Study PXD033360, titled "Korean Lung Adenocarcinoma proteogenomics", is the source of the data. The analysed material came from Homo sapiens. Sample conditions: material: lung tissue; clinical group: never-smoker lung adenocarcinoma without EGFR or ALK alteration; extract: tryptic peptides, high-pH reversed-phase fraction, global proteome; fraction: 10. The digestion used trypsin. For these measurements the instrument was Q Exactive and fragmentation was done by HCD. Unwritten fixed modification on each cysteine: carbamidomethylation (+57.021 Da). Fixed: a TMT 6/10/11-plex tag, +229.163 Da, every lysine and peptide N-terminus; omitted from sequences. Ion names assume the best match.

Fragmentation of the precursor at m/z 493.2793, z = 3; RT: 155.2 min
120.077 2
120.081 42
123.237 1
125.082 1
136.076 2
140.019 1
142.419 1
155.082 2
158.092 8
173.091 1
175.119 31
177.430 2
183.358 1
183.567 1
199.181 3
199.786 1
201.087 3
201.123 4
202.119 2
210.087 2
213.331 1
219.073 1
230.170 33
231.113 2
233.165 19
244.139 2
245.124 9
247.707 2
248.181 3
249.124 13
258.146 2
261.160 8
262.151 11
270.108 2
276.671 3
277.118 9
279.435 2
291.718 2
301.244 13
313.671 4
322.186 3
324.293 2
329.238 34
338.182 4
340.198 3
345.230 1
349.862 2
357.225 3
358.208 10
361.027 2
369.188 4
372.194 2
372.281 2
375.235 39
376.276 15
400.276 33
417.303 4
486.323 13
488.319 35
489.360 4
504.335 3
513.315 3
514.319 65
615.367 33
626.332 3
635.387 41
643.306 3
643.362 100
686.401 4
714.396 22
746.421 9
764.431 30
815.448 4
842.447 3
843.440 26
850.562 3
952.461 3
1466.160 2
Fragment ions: 175.119 y1 +R, 262.151 y2 +S, 375.235 y3 +L, 488.319 y4 +I, 635.387 y5 +F, 764.431 y6 +E, 329.238 b1 +V, 400.276 b2 +A, 514.319 b3 +N, 643.362 b4 +E, 714.396 b5 +A, 843.440 b6 +E, 158.092 y1-NH3, 244.139 y2-H2O, 245.124 y2-NH3, 357.225 y3-H2O, 358.208 y3-NH3, 746.421 y6-H2O, 626.332 b4-NH3, 301.244 a1, 372.281 a2, 486.323 a3, 615.367 a4, 686.401 a5, 815.448 a6, 173.091 int. EA-CO, 201.087 int. EA, 201.123 int. LS, 233.165 int. FI-CO, 249.124 int. EF-CO, 261.160 int. FI, 277.118 int. EF, 120.081 Imm-F, 230.170 whole tag
Sequences that fit:
- VANEAEFILSR | 0.99
PTMs: only the fixed ones
Monoisotopic mass: 1476.8139 Da
Precursor error: +1.4 ppm
Backbone bonds with an ion: 10 of 10
From protein: Lipopolysaccharide-responsive and beige-like anchor protein (LRBA, P50851)
Neutral mass: 1476.816 Da